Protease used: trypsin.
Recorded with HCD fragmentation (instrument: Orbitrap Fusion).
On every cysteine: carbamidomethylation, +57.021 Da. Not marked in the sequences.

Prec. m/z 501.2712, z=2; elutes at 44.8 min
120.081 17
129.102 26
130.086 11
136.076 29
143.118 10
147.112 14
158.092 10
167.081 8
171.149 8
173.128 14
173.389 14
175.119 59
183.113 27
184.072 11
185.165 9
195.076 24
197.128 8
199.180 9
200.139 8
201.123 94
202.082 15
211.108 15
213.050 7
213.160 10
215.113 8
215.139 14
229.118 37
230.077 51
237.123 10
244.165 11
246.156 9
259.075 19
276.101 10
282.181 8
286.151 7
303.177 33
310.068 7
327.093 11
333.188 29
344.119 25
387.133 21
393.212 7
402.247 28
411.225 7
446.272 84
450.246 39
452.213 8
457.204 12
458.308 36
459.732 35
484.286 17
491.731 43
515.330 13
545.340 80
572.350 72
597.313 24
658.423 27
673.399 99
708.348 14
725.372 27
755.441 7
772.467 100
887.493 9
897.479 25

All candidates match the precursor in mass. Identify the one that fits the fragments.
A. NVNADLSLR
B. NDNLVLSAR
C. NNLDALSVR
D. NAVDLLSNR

B, i.e. NDNLVLSAR. The b and y ions that match come to 2 for A, 11 for B, 4 for C and 2 for D.

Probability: 99%
Matched peaks:
| m/z | ion |
|---|---|
| 158.092 | y1-NH3 |
| 175.119 | y1 |
| 202.082 | a2 |
| 213.050 | b2-NH3 |
| 230.077 | b2 |
| 246.156 | y2 |
| 327.093 | b3-NH3 |
| 333.188 | y3 |
| 344.119 | b3 |
| 446.272 | y4 |
| 457.204 | b4 |
| 545.340 | y5 |
| 658.423 | y6 |
| 755.441 | y7-NH3 |
| 772.467 | y7 |
| 887.493 | y8 |